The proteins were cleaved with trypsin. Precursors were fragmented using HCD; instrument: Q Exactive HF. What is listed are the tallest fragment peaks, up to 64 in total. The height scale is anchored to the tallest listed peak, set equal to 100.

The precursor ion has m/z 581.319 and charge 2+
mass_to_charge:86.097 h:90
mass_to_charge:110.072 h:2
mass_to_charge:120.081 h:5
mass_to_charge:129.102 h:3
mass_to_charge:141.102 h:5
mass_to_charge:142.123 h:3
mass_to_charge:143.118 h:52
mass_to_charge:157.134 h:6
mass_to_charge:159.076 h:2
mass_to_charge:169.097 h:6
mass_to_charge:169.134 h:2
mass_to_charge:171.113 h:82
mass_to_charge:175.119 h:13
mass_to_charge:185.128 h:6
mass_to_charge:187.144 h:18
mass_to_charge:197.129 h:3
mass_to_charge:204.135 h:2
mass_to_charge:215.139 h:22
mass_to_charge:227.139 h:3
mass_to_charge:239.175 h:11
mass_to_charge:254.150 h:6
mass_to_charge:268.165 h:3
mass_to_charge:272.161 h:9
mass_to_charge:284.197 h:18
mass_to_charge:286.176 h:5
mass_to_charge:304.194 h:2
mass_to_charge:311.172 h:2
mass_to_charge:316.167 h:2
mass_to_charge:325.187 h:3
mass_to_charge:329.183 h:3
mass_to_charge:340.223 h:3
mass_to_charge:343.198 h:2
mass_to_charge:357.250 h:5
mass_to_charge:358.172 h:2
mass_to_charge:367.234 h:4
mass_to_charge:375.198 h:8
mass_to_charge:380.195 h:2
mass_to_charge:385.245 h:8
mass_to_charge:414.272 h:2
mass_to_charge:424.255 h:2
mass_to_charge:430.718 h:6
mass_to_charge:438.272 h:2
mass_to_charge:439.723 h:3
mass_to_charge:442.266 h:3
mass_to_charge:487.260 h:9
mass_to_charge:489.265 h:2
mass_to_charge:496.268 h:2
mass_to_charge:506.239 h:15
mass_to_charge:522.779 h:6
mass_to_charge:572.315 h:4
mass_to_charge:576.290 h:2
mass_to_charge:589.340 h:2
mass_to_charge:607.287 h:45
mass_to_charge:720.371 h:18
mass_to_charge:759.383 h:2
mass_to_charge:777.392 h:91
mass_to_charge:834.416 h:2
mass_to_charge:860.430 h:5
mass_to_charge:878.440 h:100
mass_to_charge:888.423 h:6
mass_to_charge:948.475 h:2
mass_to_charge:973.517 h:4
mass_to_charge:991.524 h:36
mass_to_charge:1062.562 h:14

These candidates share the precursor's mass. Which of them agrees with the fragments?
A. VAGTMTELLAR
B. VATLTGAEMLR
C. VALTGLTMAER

Option C: VALTGLTMAER. For the b and y ions, the match counts are 6 for A, 8 for B and 15 for C.

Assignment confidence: confident
Peak labels:
86.097: L/I immonium
143.118: a2
157.134: int AL-CO
159.076: int TG
171.113: b2
175.119: y1
185.128: int AL
187.144: int LT-CO
197.129: int LT-H2O
215.139: int LT
254.150: int LTG-H2O
268.165: int ALT-H2O
272.161: int LTG
284.197: b3
286.176: int ALT
343.198: int ALTG
357.250: a4
358.172: y3-NH3
367.234: b4-H2O
375.198: y3
380.195: y7-H2O 2+
385.245: b4
414.272: a5
424.255: b5-H2O
430.718: y8-H2O 2+
439.723: y8 2+
442.266: b5
487.260: y9-H2O 2+
496.268: y9 2+
506.239: y4
522.779: y10-H2O 2+
572.315: prec-H2O 2+
607.287: y5
720.371: y6
759.383: y7-H2O
777.392: y7
860.430: y8-H2O
878.440: y8
973.517: y9-H2O
991.524: y9
1062.562: y10